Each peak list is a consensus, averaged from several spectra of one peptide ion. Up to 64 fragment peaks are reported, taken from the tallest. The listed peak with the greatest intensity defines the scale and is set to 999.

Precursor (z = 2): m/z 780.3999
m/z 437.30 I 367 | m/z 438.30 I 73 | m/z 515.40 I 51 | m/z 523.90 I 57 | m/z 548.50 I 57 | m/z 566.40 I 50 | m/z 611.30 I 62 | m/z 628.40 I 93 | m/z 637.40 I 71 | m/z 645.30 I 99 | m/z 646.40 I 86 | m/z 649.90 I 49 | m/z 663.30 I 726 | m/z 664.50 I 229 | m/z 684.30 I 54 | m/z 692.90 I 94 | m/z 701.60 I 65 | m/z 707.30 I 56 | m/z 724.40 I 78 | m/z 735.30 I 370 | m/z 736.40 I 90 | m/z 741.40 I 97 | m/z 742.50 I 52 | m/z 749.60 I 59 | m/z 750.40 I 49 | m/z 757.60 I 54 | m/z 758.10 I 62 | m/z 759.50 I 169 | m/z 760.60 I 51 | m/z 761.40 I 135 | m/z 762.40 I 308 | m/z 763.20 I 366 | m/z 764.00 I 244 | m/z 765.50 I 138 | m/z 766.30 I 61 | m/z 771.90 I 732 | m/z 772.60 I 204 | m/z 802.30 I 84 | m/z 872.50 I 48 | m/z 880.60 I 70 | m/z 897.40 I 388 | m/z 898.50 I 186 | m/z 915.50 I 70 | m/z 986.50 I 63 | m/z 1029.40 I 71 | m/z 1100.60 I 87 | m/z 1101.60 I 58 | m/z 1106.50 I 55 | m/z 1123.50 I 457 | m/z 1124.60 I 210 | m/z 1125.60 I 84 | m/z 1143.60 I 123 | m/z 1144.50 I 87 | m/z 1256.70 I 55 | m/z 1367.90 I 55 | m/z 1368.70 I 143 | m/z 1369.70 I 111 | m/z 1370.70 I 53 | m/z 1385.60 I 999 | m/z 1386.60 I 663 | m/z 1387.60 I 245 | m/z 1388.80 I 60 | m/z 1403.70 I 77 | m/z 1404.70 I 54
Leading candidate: SAQINNIRPEFDR [high, 99%]
Modifications: none
Chemical formula: C66H106N22O22
Calculated mass: 1558.7852 Da
Intensity explained: 53%
Bond coverage: 6 of 12
Protein: 2-methylcitrate dehydratase (prpD, P77243)
Protein's organism: Escherichia coli
Order not shown by the fragments: S1-Q3, I4-N5, N6-I7, P9-E10, F11-D12
Assigned peaks:
437.30: y3 +FDR
663.30: y5 +PE
523.90: y8^2 +NIR
637.40: y10^2 +IN
741.40: b7
897.40: b8 +R
1123.50: b10 +PE
1385.60: b12 +FD
645.30: y5-H2O
802.30: y6-NH3
915.50: y7-NH3
1029.40: y8-NH3
1143.60: y9-NH3
611.30: b6-NH3
724.40: b7-NH3
1106.50: b10-NH3
1368.70: b12-NH3
628.40: b6 or y10-H2O^2
438.30: y3 iso1
742.50: b7 iso1
898.50: b8 iso1
1124.60: b10 iso1
1144.50: y9-NH3 iso1
1369.70: b12-NH3 iso1
1386.60: b12 iso1

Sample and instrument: The biological source of the sample is Escherichia coli. Which fragmentation method? CID. Fragment m/z values are accurate only to about 0.5.